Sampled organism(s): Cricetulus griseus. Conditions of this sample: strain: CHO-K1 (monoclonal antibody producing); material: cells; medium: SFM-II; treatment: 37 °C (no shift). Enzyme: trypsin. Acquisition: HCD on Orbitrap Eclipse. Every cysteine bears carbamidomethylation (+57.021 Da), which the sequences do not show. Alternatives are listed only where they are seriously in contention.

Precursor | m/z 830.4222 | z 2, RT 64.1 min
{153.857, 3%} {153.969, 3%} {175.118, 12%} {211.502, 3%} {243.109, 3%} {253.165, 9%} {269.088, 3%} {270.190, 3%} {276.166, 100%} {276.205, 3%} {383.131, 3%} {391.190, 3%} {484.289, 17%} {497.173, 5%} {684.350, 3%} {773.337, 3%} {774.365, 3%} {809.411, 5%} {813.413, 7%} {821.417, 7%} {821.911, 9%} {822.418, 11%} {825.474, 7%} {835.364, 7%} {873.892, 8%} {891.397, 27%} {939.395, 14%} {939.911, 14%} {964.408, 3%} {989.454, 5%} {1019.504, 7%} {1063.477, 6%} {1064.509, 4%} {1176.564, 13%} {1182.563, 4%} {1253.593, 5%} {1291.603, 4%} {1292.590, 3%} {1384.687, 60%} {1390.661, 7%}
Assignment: IRVDIVENQAMDTR
Confidence: high, 99%
Error: -6.7 ppm; Bond coverage: 9 of 13; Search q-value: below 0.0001
What each peak is: 175.12: y1 | 243.11: NQ internal | 253.17: b2-NH3 | 270.19: b2 | 276.17: y2 | 391.19: y3 | 484.29: b4 | 821.42: parent-H2O(2+) | 821.91: parent-NH3(2+) | 822.42: parent-NH3(2+)+i | 825.47: b7 | 835.36: y7 | 964.41: y8 | 1063.48: y9 | 1176.56: y10 | 1291.60: y11 | 1384.69: b12 | 1390.66: y12